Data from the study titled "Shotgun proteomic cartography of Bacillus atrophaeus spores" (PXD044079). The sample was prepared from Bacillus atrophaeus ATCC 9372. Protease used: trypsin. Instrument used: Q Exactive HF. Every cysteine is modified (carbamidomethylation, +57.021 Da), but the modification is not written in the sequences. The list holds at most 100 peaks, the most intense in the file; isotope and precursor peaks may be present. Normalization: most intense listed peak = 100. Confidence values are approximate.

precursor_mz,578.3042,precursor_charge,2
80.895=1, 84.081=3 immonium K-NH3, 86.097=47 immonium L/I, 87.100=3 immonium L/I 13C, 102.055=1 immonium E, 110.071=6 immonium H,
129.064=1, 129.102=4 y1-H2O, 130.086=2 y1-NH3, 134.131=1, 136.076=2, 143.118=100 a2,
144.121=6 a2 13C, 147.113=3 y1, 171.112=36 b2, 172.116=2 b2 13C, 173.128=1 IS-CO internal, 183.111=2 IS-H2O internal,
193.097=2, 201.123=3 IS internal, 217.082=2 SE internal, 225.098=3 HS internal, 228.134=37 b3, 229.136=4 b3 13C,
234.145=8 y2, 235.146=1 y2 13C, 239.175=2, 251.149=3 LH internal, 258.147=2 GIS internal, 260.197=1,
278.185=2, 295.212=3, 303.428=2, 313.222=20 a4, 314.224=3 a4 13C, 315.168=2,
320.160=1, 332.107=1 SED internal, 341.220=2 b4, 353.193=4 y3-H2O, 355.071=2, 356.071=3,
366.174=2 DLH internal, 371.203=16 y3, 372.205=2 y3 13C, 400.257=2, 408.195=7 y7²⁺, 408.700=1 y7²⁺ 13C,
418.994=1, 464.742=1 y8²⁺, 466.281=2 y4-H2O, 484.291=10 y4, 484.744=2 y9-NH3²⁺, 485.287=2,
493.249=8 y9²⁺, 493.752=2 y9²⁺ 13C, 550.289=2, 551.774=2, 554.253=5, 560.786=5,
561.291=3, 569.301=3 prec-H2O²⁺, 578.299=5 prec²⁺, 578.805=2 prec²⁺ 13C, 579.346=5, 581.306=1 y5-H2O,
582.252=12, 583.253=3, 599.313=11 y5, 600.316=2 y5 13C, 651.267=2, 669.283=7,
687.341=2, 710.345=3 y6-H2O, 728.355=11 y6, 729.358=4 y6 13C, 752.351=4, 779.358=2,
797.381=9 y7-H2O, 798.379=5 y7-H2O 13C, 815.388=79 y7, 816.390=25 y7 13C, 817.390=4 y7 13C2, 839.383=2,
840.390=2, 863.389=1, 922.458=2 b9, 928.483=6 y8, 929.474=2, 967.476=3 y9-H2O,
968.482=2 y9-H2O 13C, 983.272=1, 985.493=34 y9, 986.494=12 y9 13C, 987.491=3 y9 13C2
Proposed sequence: GLGISEDLHSK
Posterior probability: 99%
Calculated monoisotopic mass: 1154.5932 Da | Explained intensity: 87% | Backbone bonds with an ion: 9 of 10 | From protein: ABC efflux transporter ATP-binding protein (BATR1942_04980, A0ABN3Z7D6) | Location: 141-151 | Protein's organism: Bacillus atrophaeus | Observed mass: 1154.594 Da | Order not fixed by the main ion series: G1-L2